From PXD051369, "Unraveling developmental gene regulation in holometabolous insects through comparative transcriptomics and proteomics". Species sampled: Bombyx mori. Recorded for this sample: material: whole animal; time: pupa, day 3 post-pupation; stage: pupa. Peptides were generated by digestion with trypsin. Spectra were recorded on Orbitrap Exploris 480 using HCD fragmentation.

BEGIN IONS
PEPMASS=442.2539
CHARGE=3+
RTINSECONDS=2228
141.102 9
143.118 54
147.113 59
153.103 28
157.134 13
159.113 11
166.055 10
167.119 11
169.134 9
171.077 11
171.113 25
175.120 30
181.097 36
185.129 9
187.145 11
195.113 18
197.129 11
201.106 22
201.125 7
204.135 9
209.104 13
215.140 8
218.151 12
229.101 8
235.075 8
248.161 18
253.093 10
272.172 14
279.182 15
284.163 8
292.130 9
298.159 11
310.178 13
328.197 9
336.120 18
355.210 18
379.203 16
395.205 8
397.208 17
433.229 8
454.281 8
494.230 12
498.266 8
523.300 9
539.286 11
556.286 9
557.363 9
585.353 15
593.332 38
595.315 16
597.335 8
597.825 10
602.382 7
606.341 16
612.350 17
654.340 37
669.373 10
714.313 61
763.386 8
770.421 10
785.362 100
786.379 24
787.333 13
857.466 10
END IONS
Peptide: LARPFQSAVHAK (99%)
Formula: C60H97N19O15; Matched intensity: 19%; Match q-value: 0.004; Species: Bombyx mori; Residues the ladder does not order: R3-F5, S7-A8
Peak assignments:
147.113  y1
157.134  a2
167.119  b2-H2O
185.129  b2
201.125  y2-NH3
218.151  y2
355.210  y3
395.205  int SAVH
454.281  y4
585.353  b5
597.335  y11-H2O^2+
597.825  y11-NH3^2+
606.341  y11^2+
612.350  y6